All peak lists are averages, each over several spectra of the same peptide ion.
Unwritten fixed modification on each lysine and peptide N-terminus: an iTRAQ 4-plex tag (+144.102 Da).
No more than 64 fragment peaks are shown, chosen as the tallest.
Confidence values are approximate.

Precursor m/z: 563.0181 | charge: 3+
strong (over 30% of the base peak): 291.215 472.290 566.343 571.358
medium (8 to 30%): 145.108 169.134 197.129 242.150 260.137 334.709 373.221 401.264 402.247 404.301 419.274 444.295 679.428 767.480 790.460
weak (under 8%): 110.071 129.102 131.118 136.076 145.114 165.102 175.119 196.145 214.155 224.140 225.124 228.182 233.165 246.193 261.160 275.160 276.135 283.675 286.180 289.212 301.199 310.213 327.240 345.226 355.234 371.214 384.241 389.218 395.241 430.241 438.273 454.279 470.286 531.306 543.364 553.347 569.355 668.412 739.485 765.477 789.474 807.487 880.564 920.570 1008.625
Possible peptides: {"DLVVPVLQLFQK": "99%"}
Molecular formula: C75[13C]6H135N17[15N]2O19
Calculated monoisotopic mass: 1686.0324 Da
Explained intensity: 84%
Bond coverage: 11 of 11
Interpreted peaks:
| m/z | ion |
|---|---|
| 145.108 | intact tag |
| 169.134 | internal VP-CO |
| 197.129 | internal VP |
| 214.155 | internal LQ-CO |
| 233.165 | internal LF-CO |
| 242.150 | internal LQ |
| 260.137 | b1 |
| 261.160 | internal LF |
| 275.160 | y3-NH3 2+ |
| 276.135 | internal FQ |
| 283.675 | y3 2+ |
| 291.215 | y1 |
| 310.213 | internal PVL |
| 345.226 | a2 |
| 355.234 | internal LQL |
| 373.221 | b2 |
| 389.218 | internal QLF |
| 401.264 | y2-H2O |
| 402.247 | y2-NH3 |
| 419.274 | y2 |
| 438.273 | internal PVLQ |
| 444.295 | a3 |
| 454.279 | b3-H2O |
| 472.290 | b3 |
| 543.364 | a4 |
| 553.347 | b4-H2O |
| 566.343 | y3 |
| 571.358 | b4 |
| 668.412 | b5 |
| 679.428 | y4 |
| 739.485 | a6 |
| 767.480 | b6 |
| 790.460 | y5-NH3 |
| 807.487 | y5 |
| 880.564 | b7 |
| 920.570 | y6 |
| 1008.625 | b8 |

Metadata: Organism: Plasmodium falciparum. MS2 fragmentation method: HCD.